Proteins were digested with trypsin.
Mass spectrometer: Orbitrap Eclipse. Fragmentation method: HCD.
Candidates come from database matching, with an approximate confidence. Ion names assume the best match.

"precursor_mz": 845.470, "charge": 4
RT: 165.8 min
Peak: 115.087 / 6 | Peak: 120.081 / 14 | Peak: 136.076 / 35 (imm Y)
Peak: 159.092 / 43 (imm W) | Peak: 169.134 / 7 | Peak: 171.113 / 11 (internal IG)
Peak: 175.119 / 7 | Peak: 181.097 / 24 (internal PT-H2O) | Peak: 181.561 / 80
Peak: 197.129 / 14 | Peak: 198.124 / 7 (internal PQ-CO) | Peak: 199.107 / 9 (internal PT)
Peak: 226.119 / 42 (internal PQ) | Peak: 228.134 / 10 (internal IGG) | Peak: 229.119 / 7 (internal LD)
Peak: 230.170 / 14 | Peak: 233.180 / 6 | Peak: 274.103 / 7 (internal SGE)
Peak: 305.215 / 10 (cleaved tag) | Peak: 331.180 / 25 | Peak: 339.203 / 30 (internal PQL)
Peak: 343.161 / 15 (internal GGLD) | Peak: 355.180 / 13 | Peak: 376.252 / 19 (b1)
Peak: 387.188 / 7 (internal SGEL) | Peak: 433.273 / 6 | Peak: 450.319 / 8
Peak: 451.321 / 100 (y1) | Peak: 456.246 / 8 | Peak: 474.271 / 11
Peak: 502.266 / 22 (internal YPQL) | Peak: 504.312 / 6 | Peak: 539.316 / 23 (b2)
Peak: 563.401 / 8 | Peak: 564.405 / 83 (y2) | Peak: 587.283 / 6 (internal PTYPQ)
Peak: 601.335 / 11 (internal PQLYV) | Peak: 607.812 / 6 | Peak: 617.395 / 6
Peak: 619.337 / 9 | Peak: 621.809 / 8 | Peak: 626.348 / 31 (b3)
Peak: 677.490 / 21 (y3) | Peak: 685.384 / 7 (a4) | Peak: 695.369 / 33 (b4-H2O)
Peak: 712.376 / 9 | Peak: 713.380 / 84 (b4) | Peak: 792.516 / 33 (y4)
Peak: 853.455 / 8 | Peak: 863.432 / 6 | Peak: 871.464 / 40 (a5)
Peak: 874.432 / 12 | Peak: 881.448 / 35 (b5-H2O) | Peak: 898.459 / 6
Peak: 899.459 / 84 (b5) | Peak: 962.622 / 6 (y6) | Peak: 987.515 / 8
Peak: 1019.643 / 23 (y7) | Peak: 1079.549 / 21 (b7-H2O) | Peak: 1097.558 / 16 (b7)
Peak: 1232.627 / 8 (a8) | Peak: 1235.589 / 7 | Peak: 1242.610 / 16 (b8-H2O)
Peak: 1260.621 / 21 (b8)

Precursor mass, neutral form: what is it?
3377.851 Da [(m/z − 1.00728) × 4].

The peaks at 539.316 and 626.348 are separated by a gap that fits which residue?
Here the gap is 87.032, a match for serine (S) with its residue mass of 87.032.

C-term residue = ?
Lysine, symbol K.

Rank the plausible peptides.
(+304.21)-AYSSWPTYPQLYVSGELIGGLDIIK(+304.21)
Conf.: confident, 99%
Not ruled out: none close